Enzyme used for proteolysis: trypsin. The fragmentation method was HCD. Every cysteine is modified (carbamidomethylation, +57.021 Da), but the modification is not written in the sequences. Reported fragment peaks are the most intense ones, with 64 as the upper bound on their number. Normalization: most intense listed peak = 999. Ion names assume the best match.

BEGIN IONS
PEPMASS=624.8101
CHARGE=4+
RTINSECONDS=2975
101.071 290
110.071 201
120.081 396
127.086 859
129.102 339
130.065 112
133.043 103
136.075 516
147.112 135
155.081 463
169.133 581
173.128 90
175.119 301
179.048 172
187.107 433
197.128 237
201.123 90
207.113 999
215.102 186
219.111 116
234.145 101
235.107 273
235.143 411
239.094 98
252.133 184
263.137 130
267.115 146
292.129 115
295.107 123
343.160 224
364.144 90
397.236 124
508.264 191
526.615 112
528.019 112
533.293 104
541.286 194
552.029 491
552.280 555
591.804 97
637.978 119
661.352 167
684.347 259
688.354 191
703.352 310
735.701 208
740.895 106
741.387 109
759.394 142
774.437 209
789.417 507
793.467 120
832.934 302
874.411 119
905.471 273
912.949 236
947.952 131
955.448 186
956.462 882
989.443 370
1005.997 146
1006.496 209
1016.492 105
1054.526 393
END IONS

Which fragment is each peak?
175.12 [y1], 793.47 [y6], 397.24 [y6++], 591.80 [y9++], 684.35 [y11++], 740.90 [y12++], 789.42 [y13++], 526.62 [y13+++], 832.93 [y14++], 912.95 [y15++], 956.46 [y16++], 637.98 [y16+++], 1006.00 [y17++], 1054.53 [y18++], 703.35 [y18+++], 735.70 [y19+++], 552.03 [y19++++], 235.11 [b2], 292.13 [b3], 947.95 [y16-NH3++], 207.11 [a2], 252.13 [int. GPP], 101.07 [Q immonium], 110.07 [H immonium], 120.08 [F immonium], 133.04 [C(cam) immonium], 552.28 [y19++++ isotope], 1006.50 [y17++ isotope]

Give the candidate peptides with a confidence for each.
SFGPPVSCSPLGQHHDTTLFRR, confident, 99%